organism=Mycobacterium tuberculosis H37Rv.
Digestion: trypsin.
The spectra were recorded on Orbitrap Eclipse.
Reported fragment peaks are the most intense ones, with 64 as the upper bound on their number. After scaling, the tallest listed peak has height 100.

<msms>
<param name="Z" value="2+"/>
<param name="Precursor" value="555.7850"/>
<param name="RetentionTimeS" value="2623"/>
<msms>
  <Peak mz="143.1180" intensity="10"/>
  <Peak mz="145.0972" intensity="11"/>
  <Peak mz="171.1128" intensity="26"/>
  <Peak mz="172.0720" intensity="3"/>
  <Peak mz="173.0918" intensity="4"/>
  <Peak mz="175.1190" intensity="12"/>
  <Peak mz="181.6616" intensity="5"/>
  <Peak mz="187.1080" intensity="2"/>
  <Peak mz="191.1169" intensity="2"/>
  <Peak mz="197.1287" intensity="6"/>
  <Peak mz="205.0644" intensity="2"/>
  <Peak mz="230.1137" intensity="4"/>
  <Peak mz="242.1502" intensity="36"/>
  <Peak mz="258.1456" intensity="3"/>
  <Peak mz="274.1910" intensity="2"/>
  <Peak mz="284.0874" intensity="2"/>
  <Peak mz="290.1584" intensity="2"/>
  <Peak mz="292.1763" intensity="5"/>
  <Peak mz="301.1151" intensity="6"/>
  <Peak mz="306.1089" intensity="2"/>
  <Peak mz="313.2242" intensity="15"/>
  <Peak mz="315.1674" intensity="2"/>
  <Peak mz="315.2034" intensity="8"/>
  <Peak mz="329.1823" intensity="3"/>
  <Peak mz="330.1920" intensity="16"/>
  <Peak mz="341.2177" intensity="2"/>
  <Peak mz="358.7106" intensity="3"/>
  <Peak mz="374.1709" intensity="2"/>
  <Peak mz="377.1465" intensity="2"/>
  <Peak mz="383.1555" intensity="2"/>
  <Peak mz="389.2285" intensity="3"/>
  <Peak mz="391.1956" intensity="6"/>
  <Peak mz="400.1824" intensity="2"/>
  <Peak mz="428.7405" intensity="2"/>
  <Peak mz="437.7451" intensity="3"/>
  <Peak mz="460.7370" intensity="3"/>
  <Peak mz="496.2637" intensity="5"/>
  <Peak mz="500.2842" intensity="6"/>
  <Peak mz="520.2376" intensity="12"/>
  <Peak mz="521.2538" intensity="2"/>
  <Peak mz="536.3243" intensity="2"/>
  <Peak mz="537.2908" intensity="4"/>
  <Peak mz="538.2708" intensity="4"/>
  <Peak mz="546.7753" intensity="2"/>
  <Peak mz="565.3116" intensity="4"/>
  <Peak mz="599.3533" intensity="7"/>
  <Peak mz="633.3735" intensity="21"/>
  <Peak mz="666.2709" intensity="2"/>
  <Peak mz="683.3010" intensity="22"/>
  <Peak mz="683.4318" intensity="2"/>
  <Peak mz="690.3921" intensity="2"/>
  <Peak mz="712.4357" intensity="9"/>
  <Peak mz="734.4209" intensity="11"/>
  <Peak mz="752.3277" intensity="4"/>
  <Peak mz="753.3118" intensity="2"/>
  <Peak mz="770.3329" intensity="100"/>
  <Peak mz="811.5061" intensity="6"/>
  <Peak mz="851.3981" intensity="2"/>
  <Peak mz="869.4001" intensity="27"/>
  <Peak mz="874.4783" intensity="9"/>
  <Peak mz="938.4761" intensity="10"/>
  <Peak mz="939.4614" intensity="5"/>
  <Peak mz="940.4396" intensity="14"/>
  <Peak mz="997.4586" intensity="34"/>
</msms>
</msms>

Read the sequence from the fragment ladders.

The 2+ precursor ion, m/z 555.7850, has neutral mass 1109.555 Da.

Reading from the C-terminal end, the y series starts at water plus a proton (19.018):
y1 175.1190: +156.1012 = R
y2 274.1910: +99.0720 = V
y4 536.3243: +262.1333 = possibly V + Y
y5 633.3735: +97.0492 = P
y6 734.4209: +101.0474 = T
y8 938.4761: +204.0552 = possibly G + M(+15.99)
Difference between MH+ and the last y ion: 172.09 = possibly A + T

b ladder (N-terminus first), start = proton (1.007):
b2 173.0918: +172.0845 = possibly A + T
b3 230.1137: +57.0219 = G
b4 377.1465: +147.0328 = M(+15.99)

These singly charged ions give only part of the sequence: [gap 172.0845]GM[Oxidation]TP[gap 262.1333]VR.

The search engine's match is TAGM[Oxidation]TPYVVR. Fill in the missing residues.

Gap 172.0845 -> TA (172.085)
Gap 262.1333 -> YV (262.132)
Calculated mass 1109.554 Da; observed 1109.555 Da.

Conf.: near certain, 99%
Peak assignments: 145.0972 is a2, 173.0918 is b2, 175.1190 is y1, 230.1137 is b3, 274.1910 is y2, 358.7106 is y6-H2O 2+, 377.1465 is b4, 460.7370 is y8-H2O 2+, 536.3243 is y4, 546.7753 is p-H2O 2+, 633.3735 is y5, 734.4209 is y6, 874.4783 is y8-CH4SO, 938.4761 is y8
Probable second peptide in the scan: NGEVLVGQPAK, 2+, precursor 556.31. Ions: 172.0720 is b2, 301.1151 is b3, 315.2034 is y3, 400.1824 is b4, 500.2842 is y5, 599.3533 is y6, 712.4357 is y7, 811.5061 is y8